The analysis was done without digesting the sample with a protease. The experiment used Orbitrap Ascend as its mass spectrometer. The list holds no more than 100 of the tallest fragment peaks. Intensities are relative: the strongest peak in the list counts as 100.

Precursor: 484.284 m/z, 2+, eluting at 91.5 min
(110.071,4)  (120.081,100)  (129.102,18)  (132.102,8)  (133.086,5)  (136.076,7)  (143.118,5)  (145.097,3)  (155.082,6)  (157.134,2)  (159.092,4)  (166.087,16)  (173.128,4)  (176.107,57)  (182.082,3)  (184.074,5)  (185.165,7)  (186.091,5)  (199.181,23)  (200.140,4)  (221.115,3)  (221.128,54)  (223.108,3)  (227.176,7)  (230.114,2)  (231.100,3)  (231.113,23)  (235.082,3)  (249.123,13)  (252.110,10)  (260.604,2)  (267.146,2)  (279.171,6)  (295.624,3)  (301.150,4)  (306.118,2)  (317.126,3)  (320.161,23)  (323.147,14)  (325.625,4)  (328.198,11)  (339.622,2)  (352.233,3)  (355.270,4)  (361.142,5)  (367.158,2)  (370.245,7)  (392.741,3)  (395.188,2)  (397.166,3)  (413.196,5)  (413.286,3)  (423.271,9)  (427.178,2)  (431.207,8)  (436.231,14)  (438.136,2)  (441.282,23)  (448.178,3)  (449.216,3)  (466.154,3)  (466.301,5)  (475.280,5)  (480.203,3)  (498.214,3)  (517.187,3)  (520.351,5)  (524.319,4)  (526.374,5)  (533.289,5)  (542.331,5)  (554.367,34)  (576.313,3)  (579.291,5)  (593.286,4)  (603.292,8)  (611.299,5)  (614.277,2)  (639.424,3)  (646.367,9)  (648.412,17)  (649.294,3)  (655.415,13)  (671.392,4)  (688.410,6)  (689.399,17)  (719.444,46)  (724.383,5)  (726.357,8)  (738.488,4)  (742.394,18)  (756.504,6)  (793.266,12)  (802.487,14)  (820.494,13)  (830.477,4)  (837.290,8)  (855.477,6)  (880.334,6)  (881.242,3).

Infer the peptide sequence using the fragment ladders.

A precursor at m/z 484.284 with charge 2+ means a neutral mass of 966.553 Da.

y ions read from the C-terminal end; the starting point is water plus a proton (19.018):
y1 166.087: +147.069 = F
y2 279.171: +113.084 = L/I
y4 520.351: +241.180 = a gap that fits K + L/I (order open)
y ion 648.412: +128.061 = a gap that fits Q, or A + G (order open)
y ion 719.444: +71.032 = A
y ion 820.494: +101.050 = T
Delta mass, final y ion to intact peptide (MH+): 147.07 = F

b series (read from the N-terminus; start 1.007, a proton):
b2 249.123: +248.116 = a gap that fits F + T (order open)
b3 320.161: +71.038 = A
b ion 576.313: +256.152 = a gap that fits K + Q (order open)
b ion 689.399: +113.086 = L/I
b ion 802.487: +113.088 = L/I
Going from the last b ion to the whole peptide (MH+ minus water): 147.06 = F

From b 576.313, y 520.351 and the neutral mass: 128.10 = K

These steps get as far as FTA{128.061}KLLF, leaving the gaps open. L is written for L/I.

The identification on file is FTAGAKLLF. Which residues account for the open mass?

- GA: calculated 128.059, observed 128.061
The peptide's calculated mass is 966.554 Da.

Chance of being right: 0.99
Assignments:
120.081 → Imm-F
166.087 → y1
221.128 → a2
230.114 → TAG internal
231.113 → b2-18
249.123 → b2
279.171 → y2
301.150 → TAGA internal
320.161 → b3
328.198 → AGAK internal
355.270 → KLL internal
370.245 → GAKL internal
392.741 → b8-18^2
475.280 → prec-18^2
520.351 → y4
576.313 → b6
648.412 → y6
671.392 → b7-18
689.399 → b7
719.444 → y7
802.487 → b8
820.494 → y8